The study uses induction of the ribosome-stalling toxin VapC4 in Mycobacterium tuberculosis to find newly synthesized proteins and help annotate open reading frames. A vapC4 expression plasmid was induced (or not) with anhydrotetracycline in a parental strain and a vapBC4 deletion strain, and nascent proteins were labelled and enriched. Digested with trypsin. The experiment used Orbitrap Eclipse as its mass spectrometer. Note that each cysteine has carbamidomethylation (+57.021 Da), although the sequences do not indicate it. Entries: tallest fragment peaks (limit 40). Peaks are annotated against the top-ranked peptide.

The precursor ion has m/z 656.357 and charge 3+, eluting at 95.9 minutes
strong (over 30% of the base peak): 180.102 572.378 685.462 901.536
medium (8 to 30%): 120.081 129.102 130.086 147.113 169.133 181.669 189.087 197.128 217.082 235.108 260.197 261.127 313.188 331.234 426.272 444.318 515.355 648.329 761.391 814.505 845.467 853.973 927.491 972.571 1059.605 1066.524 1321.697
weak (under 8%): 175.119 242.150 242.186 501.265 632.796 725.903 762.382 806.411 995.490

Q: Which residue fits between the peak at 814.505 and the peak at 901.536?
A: The gap comes to 87.031. The residue that fits is serine (S), residue mass 87.032.

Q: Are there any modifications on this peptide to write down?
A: Yes. The peptide carries the following: oxidation on M2.

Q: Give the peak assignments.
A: y1 147.113 | y2 260.197 | y3 331.234 | y4 444.318 | y5 515.355 | y6 572.378 | y7 685.462 | y8 814.505 | y9 901.536 | y10 972.571 | y11 1059.605 | y13 1321.697 | y17(2+) 853.973 | y18(2+) 927.491 | b2 261.127 | b7 761.391 | b9 995.490 | b10 1066.524 | b15(2+) 762.382 | y1-H2O 129.102 | y1-NH3 130.086 | y2-H2O 242.186 | y17-NH3(2+) 845.467 | b2-CH4SO 197.128 | b12-H2O(2+) 632.796 | internal SE-CO 189.087 | internal SE 217.082 | internal FS 235.108 | internal LGA 242.150 | internal GAIA 313.188 | immonium F 120.081

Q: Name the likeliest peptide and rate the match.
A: LM(+15.99)GSLKDFSASELGAIAIK
Reliability: 0.99
Close rivals: none close

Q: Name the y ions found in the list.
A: y1, y2, y3, y4, y5, y6, y7, y8, y9, y10, y11, y13, y17 and y18.

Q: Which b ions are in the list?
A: b2, b7, b9, b10 and b15.

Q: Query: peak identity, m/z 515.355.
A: m/z 515.355 is labelled y5, which refers to the last 5 residues (AIAIK), charge 1+.